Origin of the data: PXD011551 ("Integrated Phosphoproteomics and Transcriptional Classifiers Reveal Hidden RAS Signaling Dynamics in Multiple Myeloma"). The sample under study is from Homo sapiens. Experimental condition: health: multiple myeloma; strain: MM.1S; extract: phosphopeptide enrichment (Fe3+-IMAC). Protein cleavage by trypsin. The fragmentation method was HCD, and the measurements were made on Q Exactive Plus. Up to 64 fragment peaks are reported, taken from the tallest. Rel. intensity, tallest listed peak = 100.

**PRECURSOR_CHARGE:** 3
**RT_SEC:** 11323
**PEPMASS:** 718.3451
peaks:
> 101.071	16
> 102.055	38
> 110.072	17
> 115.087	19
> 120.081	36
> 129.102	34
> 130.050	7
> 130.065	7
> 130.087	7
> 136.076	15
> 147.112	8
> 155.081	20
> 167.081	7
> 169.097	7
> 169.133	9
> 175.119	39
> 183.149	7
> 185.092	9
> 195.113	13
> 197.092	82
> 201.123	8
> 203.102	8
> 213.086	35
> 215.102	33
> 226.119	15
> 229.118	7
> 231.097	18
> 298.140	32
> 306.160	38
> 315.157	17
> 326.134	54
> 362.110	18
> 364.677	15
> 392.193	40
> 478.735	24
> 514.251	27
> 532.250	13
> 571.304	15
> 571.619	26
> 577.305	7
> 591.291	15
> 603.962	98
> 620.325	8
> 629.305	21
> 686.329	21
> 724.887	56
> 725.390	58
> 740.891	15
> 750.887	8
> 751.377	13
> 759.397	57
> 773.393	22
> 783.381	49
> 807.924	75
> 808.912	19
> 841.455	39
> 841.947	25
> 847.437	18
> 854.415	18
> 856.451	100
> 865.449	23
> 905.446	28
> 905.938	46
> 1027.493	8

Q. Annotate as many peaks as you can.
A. y1 +R (175.12) | y2 +M (306.16) | y4 +PE (532.25) | y5 +P (629.31) | y5 2+ (315.16) | y6 +G (686.33) | y7 +P (783.38) | y7 2+ (392.19) | y8 +A (854.42) | y13 2+ (724.89) | y16 2+ +PPS(ph) (905.45) | y16 3+ (603.96) | b2 +(ac)-AT (215.10) | y4-H2O (514.25) | y14-H3PO4 2+ (759.40) | y15-H3PO4 2+ (807.92) | y16-H3PO4 2+ (856.45) | b2-H2O (197.09) | b3-H2O (326.13) | internal-PG (155.08) | internal-AP (169.10) | internal-PP (195.11) | internal-VE-CO (201.12) | internal-TE-CO (203.10) | internal-TE-H2O (213.09) | internal-APG (226.12) | internal-VE (229.12) | internal-TE (231.10) | internal-EAP (298.14) | internal-PPS(ph) (362.11) | imm E (102.06) | y13 2+ M+1 (725.39)

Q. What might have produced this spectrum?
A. (ac)-ATEPPS(ph)PLRVEAPGPPEMR
Confidence: 99%